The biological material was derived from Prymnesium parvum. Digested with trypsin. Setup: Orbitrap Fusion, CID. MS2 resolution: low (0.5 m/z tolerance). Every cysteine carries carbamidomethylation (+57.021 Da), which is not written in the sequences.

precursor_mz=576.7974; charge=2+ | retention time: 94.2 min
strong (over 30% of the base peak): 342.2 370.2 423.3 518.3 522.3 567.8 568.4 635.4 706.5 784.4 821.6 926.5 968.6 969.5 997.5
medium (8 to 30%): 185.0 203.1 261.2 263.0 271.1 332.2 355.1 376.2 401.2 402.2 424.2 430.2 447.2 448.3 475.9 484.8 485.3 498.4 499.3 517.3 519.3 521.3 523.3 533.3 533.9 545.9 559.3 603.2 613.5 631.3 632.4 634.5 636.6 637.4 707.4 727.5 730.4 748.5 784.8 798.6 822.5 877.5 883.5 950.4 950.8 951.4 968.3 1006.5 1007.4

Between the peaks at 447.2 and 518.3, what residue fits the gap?
Between the peaks lies a gap of 71.1, matching alanine (A), for which the residue mass is 71.0.

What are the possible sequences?
SPFDAIVFEK
How sure: secure

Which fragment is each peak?
y3 (423.3) | y4 (522.3) | y5 (635.4) | y6 (706.5) | y7 (821.6) | y8 (968.6) | y8^2 (484.8) | y9^2 (533.3) | b2 (185.0) | b3 (332.2) | b4 (447.2) | b5 (518.3) | b6 (631.3) | b7 (730.4) | b8 (877.5) | b9 (1006.5) | p-H2O^2 (567.8) | y3 isotope (424.2) | b5 isotope (519.3) | y4 isotope (523.3) | y6 isotope (707.4) | y7 isotope (822.5) | y8 isotope (969.5) | b9 isotope (1007.4)

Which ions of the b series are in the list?
b2, b3, b4, b5, b6, b7, b8 and b9.

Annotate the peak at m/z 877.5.
m/z 877.5 = b8; the first 8 residues (SPFDAIVF), charge 1+.

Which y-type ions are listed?
y3, y4, y5, y6, y7, y8 and y9.